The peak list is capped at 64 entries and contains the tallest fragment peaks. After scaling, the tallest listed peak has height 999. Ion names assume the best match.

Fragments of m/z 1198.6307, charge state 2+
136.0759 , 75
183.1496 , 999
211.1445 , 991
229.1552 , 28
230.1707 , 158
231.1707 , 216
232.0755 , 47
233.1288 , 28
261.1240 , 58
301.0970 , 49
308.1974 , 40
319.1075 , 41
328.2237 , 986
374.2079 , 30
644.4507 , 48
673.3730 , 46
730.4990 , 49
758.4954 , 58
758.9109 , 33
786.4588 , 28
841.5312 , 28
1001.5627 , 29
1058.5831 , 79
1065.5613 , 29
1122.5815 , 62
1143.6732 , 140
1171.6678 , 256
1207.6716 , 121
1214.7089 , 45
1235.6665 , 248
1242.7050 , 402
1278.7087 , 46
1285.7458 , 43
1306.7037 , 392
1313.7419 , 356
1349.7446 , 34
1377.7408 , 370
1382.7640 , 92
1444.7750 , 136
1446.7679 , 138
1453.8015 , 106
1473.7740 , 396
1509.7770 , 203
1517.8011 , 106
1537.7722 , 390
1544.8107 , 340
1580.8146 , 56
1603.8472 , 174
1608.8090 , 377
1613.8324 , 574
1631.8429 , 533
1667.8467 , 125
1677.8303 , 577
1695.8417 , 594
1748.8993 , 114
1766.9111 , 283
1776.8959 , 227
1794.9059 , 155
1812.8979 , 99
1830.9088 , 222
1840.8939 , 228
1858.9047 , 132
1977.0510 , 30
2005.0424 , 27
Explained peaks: {"231.1707": "y2 +LV", "328.2237": "y3 +P", "644.4507": "b2 +[TMT6plex]-GK[TMT6plex]", "758.4954": "b3 +N", "1065.5613": "b5 +M[Oxidation]C[Carbamidomethyl]", "1122.5815": "b6 +G", "1235.6665": "b7 +L", "1306.7037": "b8 +A", "1377.7408": "b9 +A", "1537.7722": "b10 +C[Carbamidomethyl]", "1608.8090": "b11 +A", "1695.8417": "b12 +S", "1858.9047": "b13 +Y", "841.5312": "b4-CH4SO", "1001.5627": "b5-CH4SO", "1058.5831": "b6-CH4SO", "1171.6678": "b7-CH4SO", "1242.7050": "b8-CH4SO", "1313.7419": "b9-CH4SO", "1473.7740": "b10-CH4SO", "1544.8107": "b11-CH4SO", "1631.8429": "b12-CH4SO", "1677.8303": "b12-H2O", "1794.9059": "b13-CH4SO", "1840.8939": "b13-H2O", "2005.0424": "b15-CH4SO", "730.4990": "a3", "1207.6716": "a7", "1278.7087": "a8", "1349.7446": "a9", "1509.7770": "a10", "1580.8146": "a11", "1667.8467": "a12", "1830.9088": "a13", "301.0970": "int(C[Carbamidomethyl]AS-H2O)", "308.1974": "int(PIP)", "319.1075": "int(C[Carbamidomethyl]AS)", "374.2079": "int(YPI)", "136.0759": "immonium Y", "230.1707": "intact tag"}
Putative peptide: [TMT6plex]-GK[TMT6plex]NM[Oxidation]C[Carbamidomethyl]GLAAC[Carbamidomethyl]ASYPIPLV
Estimated probability: 99%
PTMs: a TMT 6/10/11-plex tag on the N-terminus, a TMT 6/10/11-plex tag on K2, oxidation on M4, carbamidomethylation on C5 and carbamidomethylation on C10
Formula: C99[13C]8H176N24[15N]2O29S3
Bond coverage: 13 of 17
Protein match: Pro-cathepsin H (CTSH, P09668)
Order taken from the database: G1-K2, M4-C5, P14-I15, L17-V18

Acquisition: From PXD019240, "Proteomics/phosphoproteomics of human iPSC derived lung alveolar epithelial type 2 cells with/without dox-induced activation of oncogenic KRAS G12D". Sample origin: Homo sapiens. Human iPSC-derived alveolar epithelial type 2 cells (iAEC2s) engineered with a doxycycline-inducible oncogenic KRAS G12D cassette were used to model the earliest events of lung adenocarcinoma initiation. Dox-exposed and vehicle-exposed cells were compared by TMT-labelled deep proteomics and phosphoproteomics; all eight samples were pooled in one TMT set, so every run holds both conditions. Recorded for this sample: strain: iPSC line with NKX2-1 GFP and SFTPC tdTomato reporters; material: iPSC-derived alveolar epithelial type 2 cells; genotype: doxycycline-inducible KRAS G12D in AAVS1; extract: whole proteome; tmt mix: doxycycline vs vehicle. Proteolysis: trypsin. Note that the instrument was Q Exactive HF-X. These are deconvoluted peaks, so an ion of higher charge, the precursor included, can appear at its 1+ m/z.